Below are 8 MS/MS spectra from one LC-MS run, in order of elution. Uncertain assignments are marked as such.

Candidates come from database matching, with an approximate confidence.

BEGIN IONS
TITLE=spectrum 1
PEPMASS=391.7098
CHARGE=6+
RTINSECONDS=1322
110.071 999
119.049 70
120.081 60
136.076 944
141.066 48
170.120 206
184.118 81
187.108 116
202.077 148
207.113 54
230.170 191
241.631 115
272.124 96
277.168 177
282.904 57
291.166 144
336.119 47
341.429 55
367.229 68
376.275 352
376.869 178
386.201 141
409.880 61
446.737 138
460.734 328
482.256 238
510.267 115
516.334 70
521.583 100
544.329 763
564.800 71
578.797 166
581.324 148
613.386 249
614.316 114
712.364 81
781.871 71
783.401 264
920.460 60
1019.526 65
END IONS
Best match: [TMT6plex]-HDVMAHVHAYGDVAPS[Dehydrated]AK[TMT6plex], probability 0.85 / none of these, probability 0.15
Calculated mass: 2344.2152 Da
Explained intensity: 72%
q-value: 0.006
Observed mass: 2344.215 Da
Order taken from the database: Y10-D12, V13-A14, S16-A17
Ions assigned:
110.071: imm(H)
136.076: imm(Y)
376.275: y1
460.734: b6²⁺
783.401: b5
613.386: y4
482.256: b2
230.170: cleaved tag
578.797: b8²⁺
581.324: b3
291.166: b3²⁺
386.201: b8³⁺
241.631: b2²⁺
510.267: b7²⁺
614.316: b9²⁺
521.583: b12³⁺
272.124: int GDV
712.364: b4
184.118: b1²⁺
781.871: b12²⁺
516.334: y3
367.229: b1
1019.526: b7
409.880: b9³⁺
920.460: b6
141.066: int S[Dehydrated]A
336.119: int YGD

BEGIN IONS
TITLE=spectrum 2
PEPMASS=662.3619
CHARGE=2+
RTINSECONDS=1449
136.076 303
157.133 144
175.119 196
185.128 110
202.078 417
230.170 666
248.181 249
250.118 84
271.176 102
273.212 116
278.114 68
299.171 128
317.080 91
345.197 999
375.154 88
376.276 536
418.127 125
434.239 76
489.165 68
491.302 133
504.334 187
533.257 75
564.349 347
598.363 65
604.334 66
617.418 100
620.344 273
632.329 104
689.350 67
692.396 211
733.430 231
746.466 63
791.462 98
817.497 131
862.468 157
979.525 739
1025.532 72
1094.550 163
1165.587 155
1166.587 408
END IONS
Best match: [TMT6plex]-N[Deamidated]GMVGMQK[TMT6plex], probability 0.99
Calculated mass: 1322.7092 Da
Explained intensity: 45%
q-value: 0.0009
Observed mass: 1322.709 Da
Order taken from the database: G2-M3
Ions assigned:
345.197: b1
979.525: y7
230.170: cleaved tag
376.276: y1
692.396: y4
504.334: y2
632.329: b4
791.462: y5
533.257: b3
689.350: b5
604.334: a4

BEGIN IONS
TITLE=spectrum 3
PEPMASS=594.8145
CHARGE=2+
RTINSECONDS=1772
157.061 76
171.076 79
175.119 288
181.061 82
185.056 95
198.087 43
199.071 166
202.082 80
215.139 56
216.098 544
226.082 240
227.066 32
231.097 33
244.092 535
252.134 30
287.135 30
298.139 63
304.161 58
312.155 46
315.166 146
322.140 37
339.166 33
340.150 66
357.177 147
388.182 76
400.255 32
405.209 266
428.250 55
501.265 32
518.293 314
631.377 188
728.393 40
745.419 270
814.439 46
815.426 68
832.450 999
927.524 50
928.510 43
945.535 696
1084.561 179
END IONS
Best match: NELSNLITER, probability 0.99
Calculated mass: 1187.6146 Da
Explained intensity: 85%
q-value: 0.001
Observed mass: 1187.614 Da
Order taken from the database: N1-E2
Ions assigned:
832.450: y7
945.535: y8
216.098: a2
244.092: b2
518.293: y4
175.119: y1
745.419: y6
405.209: y3
226.082: b2-H2O
631.377: y5
357.177: b3
315.166: int LSN
202.082: int SN
388.182: y3-NH3
815.426: y7-NH3
340.150: b3-NH3
304.161: y2
215.139: int IT
428.250: int LSNL
927.524: y8-H2O
814.439: y7-H2O
928.510: y8-NH3
728.393: y6-NH3
231.097: int TE
339.166: b3-H2O
501.265: y4-NH3
227.066: b2-NH3
287.135: y2-NH3

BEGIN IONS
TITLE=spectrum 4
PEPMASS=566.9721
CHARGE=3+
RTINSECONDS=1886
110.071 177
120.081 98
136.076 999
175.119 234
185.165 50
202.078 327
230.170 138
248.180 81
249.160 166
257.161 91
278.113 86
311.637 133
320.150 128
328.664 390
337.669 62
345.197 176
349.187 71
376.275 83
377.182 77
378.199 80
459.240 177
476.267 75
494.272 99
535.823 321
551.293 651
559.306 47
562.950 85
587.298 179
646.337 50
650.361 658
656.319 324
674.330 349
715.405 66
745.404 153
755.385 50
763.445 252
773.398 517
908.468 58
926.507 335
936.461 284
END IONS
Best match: [TMT6plex]-N[Deamidated]NQSVYIVGGYVR, probability 0.98
Calculated mass: 1697.8940 Da
Explained intensity: 71%
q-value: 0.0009
Observed mass: 1697.894 Da
Order taken from the database: G10-V12
Ions assigned:
136.076: imm(Y)
650.361: y6
551.293: y5
773.398: b5
674.330: b4
926.507: y8
656.319: b4-H2O
936.461: b6
763.445: y7
175.119: y1
587.298: b3
459.240: b2
345.197: b1
745.404: a5
230.170: cleaved tag
494.272: y4
257.161: y2-NH3
278.113: int GGY
377.182: int VGGY
908.468: a6
646.337: a4
755.385: b5-H2O
559.306: a3

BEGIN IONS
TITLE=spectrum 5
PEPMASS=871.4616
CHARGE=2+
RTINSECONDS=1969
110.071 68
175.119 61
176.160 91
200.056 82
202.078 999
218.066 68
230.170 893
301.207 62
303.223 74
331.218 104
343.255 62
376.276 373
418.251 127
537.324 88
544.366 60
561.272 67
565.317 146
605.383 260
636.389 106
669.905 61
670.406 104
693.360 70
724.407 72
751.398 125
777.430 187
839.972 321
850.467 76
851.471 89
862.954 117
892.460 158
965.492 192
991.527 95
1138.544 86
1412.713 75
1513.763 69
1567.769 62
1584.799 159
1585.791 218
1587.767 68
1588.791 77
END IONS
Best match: [TMT6plex]-TSFWVDGDTQK[TMT6plex], probability 0.99
Calculated mass: 1740.9088 Da
Explained intensity: 48%
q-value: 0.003
Observed mass: 1740.909 Da
Peptide ends: one end was not made by the enzyme
Order taken from the database: G7-D8, T9-Q10
Ions assigned:
230.170: cleaved tag
376.276: y1
605.383: y3
965.492: b6
777.430: y5
892.460: y6
565.317: b3
418.251: b2
751.398: b4
862.954: precursor-NH3²⁺
331.218: b1
991.527: y7
537.324: a3
850.467: b5
303.223: a1

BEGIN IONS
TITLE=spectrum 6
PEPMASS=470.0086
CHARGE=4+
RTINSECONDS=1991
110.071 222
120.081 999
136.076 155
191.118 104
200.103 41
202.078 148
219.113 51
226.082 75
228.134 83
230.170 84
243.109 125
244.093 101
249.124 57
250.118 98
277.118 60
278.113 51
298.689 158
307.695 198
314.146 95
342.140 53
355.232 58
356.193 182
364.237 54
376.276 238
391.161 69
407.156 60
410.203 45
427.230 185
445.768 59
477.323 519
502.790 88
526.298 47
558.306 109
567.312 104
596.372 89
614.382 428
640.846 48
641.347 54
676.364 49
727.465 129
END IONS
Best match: LNQAVAFENYLHTK[TMT6plex], probability 0.99
Calculated mass: 1876.0046 Da
Explained intensity: 96%
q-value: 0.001
Observed mass: 1876.005 Da
Order taken from the database: L1-N2
Ions assigned:
120.081: imm(F)
477.323: y2
614.382: y3
376.276: y1
110.071: imm(H)
307.695: y3²⁺
427.230: b4
356.193: b3
298.689: y3-H2O²⁺
136.076: imm(Y)
727.465: y4
243.109: int NQ
558.306: y7-H2O²⁺
567.312: y7²⁺
191.118: int AF-CO
244.093: int EN
250.118: int NY-CO
314.146: int NQA
596.372: y3-H2O
502.790: y6²⁺
230.170: cleaved tag
228.134: b2
226.082: int EN-H2O
391.161: int FEN
277.118: int FE
407.156: int ENY
445.768: y5²⁺
355.232: y4-H2O²⁺
249.124: int FE-CO
641.347: y8²⁺ M+1
364.237: y4²⁺
278.113: int NY
219.113: int AF
676.364: y9²⁺
640.846: y8²⁺
526.298: b5
410.203: b4-NH3
200.103: int QA

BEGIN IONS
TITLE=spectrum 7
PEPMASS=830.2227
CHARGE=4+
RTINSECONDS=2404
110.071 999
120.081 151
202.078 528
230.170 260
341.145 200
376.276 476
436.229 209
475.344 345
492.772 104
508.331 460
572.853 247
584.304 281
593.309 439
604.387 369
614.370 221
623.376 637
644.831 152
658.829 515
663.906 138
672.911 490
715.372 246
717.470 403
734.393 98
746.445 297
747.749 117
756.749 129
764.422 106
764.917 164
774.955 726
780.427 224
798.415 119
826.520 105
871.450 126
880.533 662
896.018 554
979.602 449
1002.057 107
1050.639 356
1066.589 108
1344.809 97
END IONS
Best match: [TMT6plex]-K[TMT6plex]VTLDETVFGIEPN[Deamidated]QHAVYLEVK[TMT6plex], probability 0.70 / [TMT6plex]-K[TMT6plex]VTLDETVFGIEPNQHAVYLEVK[TMT6plex] selected as M+1, probability 0.15 / [TMT6plex]-K[TMT6plex]VTLDETVFGIEPNQ[Deamidated]HAVYLEVK[TMT6plex], probability 0.10
Observed mass: 3316.862 Da
Ions assigned (top candidate):
110.071: imm(H)
774.955: b10²⁺
880.533: y5
623.376: b7²⁺
896.018: b12²⁺
672.911: b8²⁺
376.276: y1
508.331: b5²⁺
979.602: y6
717.470: y4
604.387: y3
1050.639: y7
475.344: y2
746.445: b9²⁺
230.170: cleaved tag
572.853: b6²⁺
780.427: b17³⁺
614.370: b7-H2O²⁺
436.229: int QHAV
341.145: int PN[Deamidated]Q
764.917: y11²⁺ M+1
120.081: imm(F)
663.906: b8-H2O²⁺
756.749: b16³⁺
1002.057: b14²⁺
764.422: y11²⁺
1344.809: b8

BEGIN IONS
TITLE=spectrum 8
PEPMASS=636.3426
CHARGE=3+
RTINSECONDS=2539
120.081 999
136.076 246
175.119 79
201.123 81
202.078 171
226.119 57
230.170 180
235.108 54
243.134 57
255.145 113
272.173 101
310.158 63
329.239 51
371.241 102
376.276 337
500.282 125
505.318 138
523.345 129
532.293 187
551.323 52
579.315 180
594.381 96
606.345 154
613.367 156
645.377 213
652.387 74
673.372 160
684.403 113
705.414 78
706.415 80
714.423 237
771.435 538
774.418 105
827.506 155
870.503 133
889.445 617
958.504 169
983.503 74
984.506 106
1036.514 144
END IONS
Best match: [TMT6plex]-GTGSLEDFVSALEVPR selected as M+1, probability 0.99
Calculated mass: 1905.0046 Da
Explained intensity: 59%
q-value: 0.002
Observed mass: 1906.006 Da (M+1 peak)
Order taken from the database: G1-S4
Ions assigned:
120.081: imm(F)
889.445: b7
771.435: y7
645.377: b5
532.293: b4
230.170: cleaved tag
613.367: y5
1036.514: b8
870.503: y8
500.282: y4
255.145: y2-NH3
684.403: y6
774.418: b6
371.241: y3
272.173: y2
201.123: int SL
175.119: y1
243.134: int LE

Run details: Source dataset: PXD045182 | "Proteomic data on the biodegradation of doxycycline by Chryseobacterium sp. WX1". The sample was taken from Chryseobacterium sp. P567. Sample details: strain: WX1; material: cells; time: 24 h; medium: doxycycline degradation medium. Proteins were digested with trypsin. Fragmentation by HCD; spectra measured on Orbitrap Exploris 480.